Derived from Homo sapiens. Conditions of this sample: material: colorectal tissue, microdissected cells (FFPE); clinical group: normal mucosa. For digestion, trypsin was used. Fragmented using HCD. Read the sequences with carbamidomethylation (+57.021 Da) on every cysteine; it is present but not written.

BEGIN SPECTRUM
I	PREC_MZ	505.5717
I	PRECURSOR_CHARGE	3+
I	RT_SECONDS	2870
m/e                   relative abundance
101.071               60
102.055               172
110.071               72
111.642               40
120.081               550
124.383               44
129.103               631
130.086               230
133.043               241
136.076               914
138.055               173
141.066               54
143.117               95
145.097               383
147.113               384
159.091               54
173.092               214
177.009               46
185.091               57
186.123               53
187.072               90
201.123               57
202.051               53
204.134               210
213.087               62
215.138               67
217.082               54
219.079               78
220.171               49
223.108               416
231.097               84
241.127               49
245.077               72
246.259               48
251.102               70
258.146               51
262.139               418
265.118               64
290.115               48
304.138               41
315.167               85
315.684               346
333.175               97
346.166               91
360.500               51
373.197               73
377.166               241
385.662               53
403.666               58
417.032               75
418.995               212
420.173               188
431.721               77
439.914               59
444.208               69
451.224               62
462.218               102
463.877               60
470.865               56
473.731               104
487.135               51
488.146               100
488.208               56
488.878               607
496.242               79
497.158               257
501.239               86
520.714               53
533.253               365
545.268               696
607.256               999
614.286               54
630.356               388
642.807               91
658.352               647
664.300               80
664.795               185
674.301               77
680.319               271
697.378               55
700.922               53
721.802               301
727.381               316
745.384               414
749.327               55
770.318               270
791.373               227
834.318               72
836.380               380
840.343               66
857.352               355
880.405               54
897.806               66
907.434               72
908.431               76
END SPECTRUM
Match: TRETGLSYTEDDK
Probability: 98%
Protein match: Origin recognition complex subunit 1 (ORC1, Q13415); Protein positions: 296-308; Measured neutral mass: 1513.693 Da; Stretches of unproven order: T1-G5, T9-E10
Ions assigned: {"E immonium": 102.06, "y1-18": 129.10, "y1-17": 130.09, "Y immonium": 136.08, "y1": 147.11, "b2-17": 241.13, "GLS internal": 258.15, "y2": 262.14, "b7^2+": 373.20, "y3": 377.17, "y6^2+": 385.66, "y7-18^2+": 420.17, "b9-18^2+": 496.24, "b5": 545.27, "y5": 607.26, "a6": 630.36, "b6": 658.35, "b7-18": 727.38, "b7": 745.38, "y6": 770.32, "y7": 857.35}